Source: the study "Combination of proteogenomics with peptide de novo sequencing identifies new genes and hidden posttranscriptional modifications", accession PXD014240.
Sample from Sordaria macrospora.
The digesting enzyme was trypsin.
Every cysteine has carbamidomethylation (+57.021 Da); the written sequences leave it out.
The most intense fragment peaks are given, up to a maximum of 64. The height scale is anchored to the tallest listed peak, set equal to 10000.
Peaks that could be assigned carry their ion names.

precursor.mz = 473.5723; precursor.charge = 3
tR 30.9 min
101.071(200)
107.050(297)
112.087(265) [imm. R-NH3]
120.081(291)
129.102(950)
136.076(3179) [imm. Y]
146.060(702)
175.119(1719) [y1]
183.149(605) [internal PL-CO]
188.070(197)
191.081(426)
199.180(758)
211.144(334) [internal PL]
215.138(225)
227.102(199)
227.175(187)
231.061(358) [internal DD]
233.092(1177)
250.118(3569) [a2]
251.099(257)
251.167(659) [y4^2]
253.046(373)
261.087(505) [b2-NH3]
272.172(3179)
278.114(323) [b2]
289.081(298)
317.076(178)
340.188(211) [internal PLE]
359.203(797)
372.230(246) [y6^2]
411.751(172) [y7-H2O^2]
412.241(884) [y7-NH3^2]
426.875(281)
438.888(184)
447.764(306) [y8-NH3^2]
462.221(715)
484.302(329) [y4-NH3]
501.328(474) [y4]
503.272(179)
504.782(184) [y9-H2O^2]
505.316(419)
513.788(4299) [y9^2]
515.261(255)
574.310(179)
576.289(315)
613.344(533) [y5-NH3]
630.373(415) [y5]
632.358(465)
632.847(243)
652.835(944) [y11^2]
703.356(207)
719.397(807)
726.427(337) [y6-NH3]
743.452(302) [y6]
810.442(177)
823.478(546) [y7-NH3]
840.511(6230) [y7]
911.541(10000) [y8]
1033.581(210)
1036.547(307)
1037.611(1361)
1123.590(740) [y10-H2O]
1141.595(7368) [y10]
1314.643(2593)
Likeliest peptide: NYDDAPLEGIRR [0.99]
Chemical formula: C60H95N19O21 | Error: +0.1 ppm | Intensity explained: 70% | Protein match: 5-oxoprolinase (SMACR_03136, A0A8S8ZXX1) | Location: 43-54 | Species: Sordaria macrospora | Specificity: one end was not made by the enzyme